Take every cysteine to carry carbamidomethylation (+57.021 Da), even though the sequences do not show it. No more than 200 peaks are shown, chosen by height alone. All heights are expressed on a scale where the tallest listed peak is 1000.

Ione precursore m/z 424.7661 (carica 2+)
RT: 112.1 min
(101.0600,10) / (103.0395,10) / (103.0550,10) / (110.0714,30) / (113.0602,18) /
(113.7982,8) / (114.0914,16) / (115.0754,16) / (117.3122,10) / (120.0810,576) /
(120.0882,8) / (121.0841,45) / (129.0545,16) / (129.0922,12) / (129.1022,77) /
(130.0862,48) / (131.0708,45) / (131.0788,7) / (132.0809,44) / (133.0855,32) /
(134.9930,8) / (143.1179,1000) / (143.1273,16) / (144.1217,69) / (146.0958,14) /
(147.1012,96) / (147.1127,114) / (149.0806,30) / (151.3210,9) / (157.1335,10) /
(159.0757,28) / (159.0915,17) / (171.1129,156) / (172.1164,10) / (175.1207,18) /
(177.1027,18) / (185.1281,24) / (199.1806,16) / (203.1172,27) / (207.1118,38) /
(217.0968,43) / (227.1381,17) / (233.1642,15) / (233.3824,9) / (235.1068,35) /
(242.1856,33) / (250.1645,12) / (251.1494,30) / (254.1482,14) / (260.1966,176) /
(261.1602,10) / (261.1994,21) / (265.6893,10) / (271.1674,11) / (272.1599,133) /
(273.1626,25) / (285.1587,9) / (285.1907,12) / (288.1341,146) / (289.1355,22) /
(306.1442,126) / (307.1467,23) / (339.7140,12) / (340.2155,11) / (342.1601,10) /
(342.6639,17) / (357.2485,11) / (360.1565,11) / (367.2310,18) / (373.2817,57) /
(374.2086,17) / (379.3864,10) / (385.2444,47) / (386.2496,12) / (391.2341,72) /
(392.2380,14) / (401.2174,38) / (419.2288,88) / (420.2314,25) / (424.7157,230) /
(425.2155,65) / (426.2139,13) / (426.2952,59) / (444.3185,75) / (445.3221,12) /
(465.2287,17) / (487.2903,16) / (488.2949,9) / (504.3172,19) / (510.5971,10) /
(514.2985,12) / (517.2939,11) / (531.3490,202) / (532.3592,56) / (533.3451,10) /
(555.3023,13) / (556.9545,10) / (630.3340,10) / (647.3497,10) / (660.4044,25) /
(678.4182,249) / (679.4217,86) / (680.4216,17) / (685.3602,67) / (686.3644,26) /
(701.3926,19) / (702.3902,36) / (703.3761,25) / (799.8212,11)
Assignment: GLFSALLK
Estimated confidence: confident
Modified residues: none; Elemental formula: C41H69N9O10; Calculated monoisotopic mass: 847.5167 Da; Precursor error: +1.1 ppm; Backbone bonds with an ion: 6 of 7; From protein: Uncharacterized protein (CHLRE_11g479550v5, A0A2K3D8K9); Location: 478-485; Precursor neutral mass: 847.518 Da; Order not shown by the fragments: G1-L2
Peak identities:
147.1127 y1
260.1966 y2
373.2817 y3
444.3185 y4
531.3490 y5
678.4182 y6
339.7140 y6^2
171.1129 b2
129.1022 y1-H2O
130.0862 y1-NH3
242.1856 y2-H2O
660.4044 y6-H2O
143.1179 a2
157.1335 int. AL-CO
159.0757 int. SA
185.1281 int. AL
207.1118 int. FS-CO
217.0968 int. FS-H2O
233.1642 int. LF-CO
235.1068 int. FS
254.1482 int. SAL-H2O
261.1602 int. LF
272.1599 int. SAL
288.1341 int. FSA-H2O
306.1442 int. FSA
385.2444 int. SALL
419.2288 int. LFSA
120.0810 imm. F
121.0841 imm. F+i
144.1217 a2+i
172.1164 b2+i
261.1994 y2+i
273.1626 int. SAL+i
289.1355 int. FSA-H2O+i
307.1467 int. FSA+i
386.2496 int. SALL+i
420.2314 int. LFSA+i
445.3221 y4+i
679.4217 y6+i
680.4216 y6+2i

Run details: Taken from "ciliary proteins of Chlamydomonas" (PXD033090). The biological source of the sample is Chlamydomonas reinhardtii. Sample details: strain: 21gr (CC-1690, mt+); genotype: wild type; material: cilia. The protein sample was treated with trypsin for digestion. Mass spectrometer Q Exactive HF, fragmentation HCD.